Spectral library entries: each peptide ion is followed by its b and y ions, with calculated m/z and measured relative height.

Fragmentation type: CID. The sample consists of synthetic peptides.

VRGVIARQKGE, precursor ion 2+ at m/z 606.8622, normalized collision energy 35
- 205.0819:5 y2
- 256.1768:8 b2
- 313.1983:2 b3
- 376.7481:20 b7²⁺
- 401.2325:2 y7²⁺
- 412.2667:12 b4
- 450.7667:2 y8²⁺
- 461.2354:8 y4
- 479.2774:25 y9²⁺
- 504.8249:62 b9²⁺
- 525.3508:18 b5
- 533.3356:73 b10²⁺
- 557.3280:50 y10²⁺
- 596.3879:8 b6
- 617.3365:5 y5
- 688.3737:30 y6
- 752.4890:15 b7
- 801.4577:25 y7
- 880.5475:2 b8
- 900.5261:12 y8
- 957.5476:100 y9
- 1065.6639:5 b10

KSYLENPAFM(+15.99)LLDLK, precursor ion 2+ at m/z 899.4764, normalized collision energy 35
- 260.1969:10 y2
- 375.2238:14 y3
- 488.3079:10 y4
- 492.2816:10 b4
- 599.2841:5 b10²⁺
- 601.3920:10 y5
- 621.3243:29 b5
- 655.8261:5 b11²⁺
- 735.3672:24 b6
- 748.4274:10 y6
- 769.8816:5 b13²⁺
- 826.4236:10 b14²⁺
- 832.4199:14 b7
- 835.4289:10 y14²⁺
- 966.5328:10 y8
- 1050.5255:19 b9
- 1063.5856:100 y9
- 1177.6285:57 y10
- 1197.5609:10 b10
- 1306.6711:29 y11
- 1310.6449:10 b11
- 1419.7552:10 y12
- 1423.7290:14 b12
- 1538.7560:48 b13
- 1582.8186:10 y13
- 1651.8400:10 b14
- 1669.8506:10 y14

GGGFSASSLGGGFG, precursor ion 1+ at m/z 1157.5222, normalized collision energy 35
- 507.2562:7 y6
- 564.2413:3 b7
- 594.2882:24 y7
- 651.2733:9 b8
- 681.3203:31 y8
- 752.3574:18 y9
- 764.3574:29 b9
- 821.3788:19 b10
- 839.3893:13 y10
- 878.4003:12 b11
- 935.4218:16 b12
- 986.4578:9 y11
- 1043.4792:12 y12
- 1082.4901:100 b13
- 1100.5007:26 y13